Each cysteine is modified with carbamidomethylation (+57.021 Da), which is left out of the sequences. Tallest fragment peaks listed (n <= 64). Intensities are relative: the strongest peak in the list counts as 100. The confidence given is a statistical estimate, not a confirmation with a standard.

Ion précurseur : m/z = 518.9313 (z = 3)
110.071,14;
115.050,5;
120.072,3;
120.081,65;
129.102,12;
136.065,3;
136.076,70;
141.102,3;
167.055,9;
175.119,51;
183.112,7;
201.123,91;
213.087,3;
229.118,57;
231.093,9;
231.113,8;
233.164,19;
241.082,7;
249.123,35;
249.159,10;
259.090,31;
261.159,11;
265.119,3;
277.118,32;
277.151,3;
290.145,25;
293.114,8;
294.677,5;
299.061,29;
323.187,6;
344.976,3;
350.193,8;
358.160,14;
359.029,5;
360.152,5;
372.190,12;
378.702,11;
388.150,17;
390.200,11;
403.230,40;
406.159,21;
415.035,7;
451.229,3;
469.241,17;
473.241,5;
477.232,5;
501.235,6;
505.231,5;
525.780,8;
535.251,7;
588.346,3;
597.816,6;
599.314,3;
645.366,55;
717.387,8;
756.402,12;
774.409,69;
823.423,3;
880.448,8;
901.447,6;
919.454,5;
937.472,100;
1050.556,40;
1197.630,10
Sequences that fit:
* VEEFLYEK[+114.0429]LDR - 0.99
PTMs: a diglycine remnant of ubiquitin on K8
Chemical formula: C70H107N17O23
Precursor mass error: -0.3 ppm
Matched intensity: 83%
Cleavages seen: 9 of 10
Protein: Endophilin-B2 (Sh3glb2, Q8R3V5)
Observed mass: 1553.772 Da
Order taken from the database: V1-E2
What each peak is: 120.081 immonium F; 136.076 immonium Y; 175.119 y1; 201.123 a2; 229.118 b2; 233.164 int. FL-CO; 241.082 int. EE-H2O; 249.123 int. EF-CO; 259.090 int. EE; 261.159 int. FL; 265.119 int. YE-CO; 277.118 int. EF; 290.145 y2; 293.114 int. YE; 323.187 y4^2+; 358.160 b3; 372.190 int. EK[+114.0429]; 378.702 y5-H2O^2+; 388.150 int. EEF-H2O; 390.200 int. EFL; 403.230 y3; 406.159 int. EEF; 469.241 y6^2+; 477.232 a4; 505.231 b4; 525.780 y7^2+; 535.251 int. YEK[+114.0429]; 599.314 y8^2+; 645.366 y4; 756.402 y5-H2O; 774.409 y5; 919.454 y6-H2O; 937.472 y6; 1050.556 y7; 1197.630 y8

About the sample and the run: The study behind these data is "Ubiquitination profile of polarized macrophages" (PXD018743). The sample is from Mus musculus. The sample: material: macrophages; treatment: vehicle (PBS); extract: K-ε-GG ubiquitin remnant peptide enrichment. Digested with trypsin. MS instrument: Q Exactive | fragmentation: HCD.